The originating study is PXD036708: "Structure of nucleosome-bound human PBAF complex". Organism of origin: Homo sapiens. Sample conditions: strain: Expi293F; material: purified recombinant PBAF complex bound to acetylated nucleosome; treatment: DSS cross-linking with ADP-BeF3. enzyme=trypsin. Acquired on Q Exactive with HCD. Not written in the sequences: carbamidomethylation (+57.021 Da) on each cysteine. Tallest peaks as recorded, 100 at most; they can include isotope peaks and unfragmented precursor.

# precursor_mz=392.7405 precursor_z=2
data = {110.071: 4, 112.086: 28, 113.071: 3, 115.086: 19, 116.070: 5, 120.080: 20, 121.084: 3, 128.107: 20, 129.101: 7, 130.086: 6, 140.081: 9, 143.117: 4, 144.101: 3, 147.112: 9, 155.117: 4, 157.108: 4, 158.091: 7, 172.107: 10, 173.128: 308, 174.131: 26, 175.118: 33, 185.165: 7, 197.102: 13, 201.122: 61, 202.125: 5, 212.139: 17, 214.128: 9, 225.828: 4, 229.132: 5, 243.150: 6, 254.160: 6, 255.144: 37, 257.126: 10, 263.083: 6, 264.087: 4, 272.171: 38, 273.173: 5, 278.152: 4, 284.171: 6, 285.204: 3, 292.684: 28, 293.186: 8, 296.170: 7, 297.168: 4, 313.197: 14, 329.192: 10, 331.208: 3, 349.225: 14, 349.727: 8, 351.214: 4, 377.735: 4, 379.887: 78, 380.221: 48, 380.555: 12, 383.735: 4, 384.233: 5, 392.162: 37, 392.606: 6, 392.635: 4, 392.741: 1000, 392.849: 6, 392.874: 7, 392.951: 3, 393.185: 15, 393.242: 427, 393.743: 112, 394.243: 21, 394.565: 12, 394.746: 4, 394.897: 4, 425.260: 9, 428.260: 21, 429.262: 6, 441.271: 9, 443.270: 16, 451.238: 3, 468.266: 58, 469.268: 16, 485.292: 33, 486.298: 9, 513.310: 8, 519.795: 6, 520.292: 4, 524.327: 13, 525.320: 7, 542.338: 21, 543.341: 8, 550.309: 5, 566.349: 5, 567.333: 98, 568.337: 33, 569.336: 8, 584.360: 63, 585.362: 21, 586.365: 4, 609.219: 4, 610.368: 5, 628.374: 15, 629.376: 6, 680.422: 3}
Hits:
1) SIVGRPR (highly likely)
Bond coverage: 5 of 6; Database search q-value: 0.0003; Precursor neutral mass: 783.466 Da; Peptide ends: one end was not made by the enzyme
Annotated peaks:
* 112.086 = Imm-R-NH3
* 157.108 = y1-H2O
* 158.091 = y1-NH3
* 173.128 = a2
* 174.131 = a2 iso1
* 175.118 = y1
* 201.122 = b2
* 202.125 = b2 iso1
* 214.128 = internal GR
* 243.150 = y4²⁺
* 254.160 = y2-H2O
* 255.144 = y2-NH3
* 272.171 = y2
* 273.173 = y2 iso1
* 284.171 = y5-NH3²⁺
* 292.684 = y5²⁺
* 293.186 = y5²⁺ iso1
* 313.197 = internal VGR
* 349.225 = y6²⁺
* 349.727 = y6²⁺ iso1
* 383.735 = precursor-H2O²⁺
* 392.741 = precursor²⁺
* 468.266 = y4-NH3
* 469.268 = y4-NH3 iso1
* 485.292 = y4
* 486.298 = y4 iso1
* 513.310 = b5
* 567.333 = y5-NH3
* 568.337 = y5-NH3 iso1
* 569.336 = y5-NH3 iso2
* 584.360 = y5
* 585.362 = y5 iso1
* 586.365 = y5 iso2
* 610.368 = b6
* 680.422 = y6-NH3